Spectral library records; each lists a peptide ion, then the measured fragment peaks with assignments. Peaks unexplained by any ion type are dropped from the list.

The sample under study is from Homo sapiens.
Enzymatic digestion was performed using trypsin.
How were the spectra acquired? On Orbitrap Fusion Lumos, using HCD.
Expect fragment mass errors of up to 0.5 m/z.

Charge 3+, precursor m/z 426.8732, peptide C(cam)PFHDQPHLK
110.21 12 H immonium
120.19 20 F immonium
129.13 100 y1-18
133.03 27 a1
147.09 41 y1
260.22 13 y2
397.22 12 y3
421.02 10 p-18^3
437.97 25 y7^2
494.30 19 y4
559.85 15 y9^2
657.27 10 b5
737.38 10 y6
Conf.: 99%